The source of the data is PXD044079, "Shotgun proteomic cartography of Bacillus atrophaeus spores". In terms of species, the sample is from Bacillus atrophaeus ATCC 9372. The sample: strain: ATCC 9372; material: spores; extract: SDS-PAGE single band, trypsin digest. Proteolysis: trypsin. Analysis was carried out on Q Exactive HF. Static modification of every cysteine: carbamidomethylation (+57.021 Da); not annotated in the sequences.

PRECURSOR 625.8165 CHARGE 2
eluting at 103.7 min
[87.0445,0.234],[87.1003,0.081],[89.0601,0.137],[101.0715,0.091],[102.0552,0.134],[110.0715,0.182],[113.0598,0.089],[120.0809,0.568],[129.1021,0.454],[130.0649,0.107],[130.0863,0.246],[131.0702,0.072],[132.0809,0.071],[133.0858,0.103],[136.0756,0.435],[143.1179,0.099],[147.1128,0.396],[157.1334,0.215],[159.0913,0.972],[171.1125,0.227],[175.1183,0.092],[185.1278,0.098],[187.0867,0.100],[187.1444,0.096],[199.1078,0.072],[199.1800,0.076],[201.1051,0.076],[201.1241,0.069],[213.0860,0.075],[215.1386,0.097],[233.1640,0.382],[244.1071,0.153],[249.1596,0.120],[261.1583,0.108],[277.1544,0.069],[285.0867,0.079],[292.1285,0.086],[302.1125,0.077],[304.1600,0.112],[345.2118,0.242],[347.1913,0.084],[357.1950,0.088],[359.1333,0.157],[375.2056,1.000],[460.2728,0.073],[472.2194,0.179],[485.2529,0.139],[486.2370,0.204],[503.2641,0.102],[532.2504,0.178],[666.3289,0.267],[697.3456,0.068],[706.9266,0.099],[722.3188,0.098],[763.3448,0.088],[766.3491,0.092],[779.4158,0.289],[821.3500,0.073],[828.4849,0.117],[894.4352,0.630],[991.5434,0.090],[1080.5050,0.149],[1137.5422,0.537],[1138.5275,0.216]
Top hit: IGWDLYQPMK
Reliability: almost certain
Modified residues: none
Chemical formula: C59H87N13O15S
Calculated mass: 1249.6165 Da
Matched intensity: 60%
Bond coverage: 8 of 9
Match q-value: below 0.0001
Source protein: Shikimate kinase (aroK, A0ABM5M4A4)
Residues: 178-187
Taxon: Bacillus atrophaeus
Neutral mass: 1249.618 Da
Stretches of unproven order: P8-M9
Marked peaks:
101.0715 imm. Q
129.1021 y1-H2O
130.0863 y1-NH3
136.0756 imm. Y
143.1179 a2
147.1128 y1
159.0913 imm. W
171.1125 b2
244.1071 int(GW)
249.1596 int(LY-CO)
277.1544 int(LY)
292.1285 int(YQ)
302.1125 int(WD)
357.1950 b3
359.1333 int(GWD)
375.2056 y3
472.2194 b4
485.2529 y4-H2O
486.2370 y4-NH3
503.2641 y4
532.2504 y8-NH3++
666.3289 y5
779.4158 y6
894.4352 y7
1080.5050 y8
1137.5422 y9